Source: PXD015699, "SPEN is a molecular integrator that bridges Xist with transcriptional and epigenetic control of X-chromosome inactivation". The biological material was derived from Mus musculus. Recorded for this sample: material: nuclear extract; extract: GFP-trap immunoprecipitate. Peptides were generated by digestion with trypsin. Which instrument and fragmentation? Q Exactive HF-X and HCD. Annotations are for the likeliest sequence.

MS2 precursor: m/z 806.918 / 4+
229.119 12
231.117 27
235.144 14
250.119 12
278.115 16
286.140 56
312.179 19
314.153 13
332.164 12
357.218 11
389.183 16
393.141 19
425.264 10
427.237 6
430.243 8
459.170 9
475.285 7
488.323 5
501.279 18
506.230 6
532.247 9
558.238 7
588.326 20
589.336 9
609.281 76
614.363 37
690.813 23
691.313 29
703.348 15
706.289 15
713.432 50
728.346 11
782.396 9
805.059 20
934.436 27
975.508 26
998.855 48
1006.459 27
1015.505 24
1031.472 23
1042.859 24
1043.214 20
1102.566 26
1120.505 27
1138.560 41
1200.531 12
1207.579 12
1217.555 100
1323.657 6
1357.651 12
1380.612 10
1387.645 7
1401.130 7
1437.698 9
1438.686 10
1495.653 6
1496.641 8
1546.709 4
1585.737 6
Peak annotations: 231.117 -> b2 | 357.218 -> y7^2+ | 430.243 -> y4 | 475.285 -> y9^2+ | 501.279 -> y5 | 614.363 -> y6 | 713.432 -> y7 | 805.059 -> b22^3+ | 998.855 -> y28^3+ | 1102.566 -> b11 | 1138.560 -> b21^2+
First choice: VMATTGGTNLRDDIMRLDDTVHVVIATPGR
ID confidence: highly likely, 90%
Intensity explained: 26%; Bonds covered: 8 of 29; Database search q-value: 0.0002; Precursor neutral mass: 3223.643 Da; Order not shown by the fragments: V1-M2, A3-R11, D12-V21, T27-R30